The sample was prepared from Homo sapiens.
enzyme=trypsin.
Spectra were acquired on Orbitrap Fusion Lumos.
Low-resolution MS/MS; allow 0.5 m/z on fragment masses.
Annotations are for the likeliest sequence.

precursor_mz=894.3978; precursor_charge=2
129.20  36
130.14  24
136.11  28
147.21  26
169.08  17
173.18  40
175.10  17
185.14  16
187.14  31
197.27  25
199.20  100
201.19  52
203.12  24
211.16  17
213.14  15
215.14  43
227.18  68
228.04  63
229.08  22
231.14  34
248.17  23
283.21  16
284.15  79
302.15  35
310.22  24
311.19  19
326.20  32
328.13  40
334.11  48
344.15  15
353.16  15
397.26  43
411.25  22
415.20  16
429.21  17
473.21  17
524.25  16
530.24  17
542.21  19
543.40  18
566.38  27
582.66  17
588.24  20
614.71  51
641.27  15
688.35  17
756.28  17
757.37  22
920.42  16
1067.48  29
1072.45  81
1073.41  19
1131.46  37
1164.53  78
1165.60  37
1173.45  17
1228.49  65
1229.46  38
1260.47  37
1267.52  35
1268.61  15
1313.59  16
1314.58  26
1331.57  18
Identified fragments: 147.21 -> y1, 248.17 -> y2, 411.25 -> y3, 641.27 -> y5, 756.28 -> y6, 1131.46 -> y9, 566.38 -> y9^2+, 1228.49 -> y10, 614.71 -> y10^2+, 1331.57 -> y11, 227.18 -> b2, 328.13 -> b3, 129.20 -> y1-H2O, 1313.59 -> y11-H2O, 1314.58 -> y11-NH3, 310.22 -> b3-H2O, 542.21 -> b5-H2O, 199.20 -> a2, 429.21 -> a4, 136.11 -> imm(Y), 1229.46 -> y10 M+1
Peptide: LLTECPPMM(+15.99)DTEYTK
Certainty: low
Competing matches: LLTECPPM(+15.99)MDTEYTK (low)
Source protein: Exportin-2 (CSE1L, P55060) | Position in protein: 849-863 | Species: Homo sapiens | Neutral mass: 1786.781 Da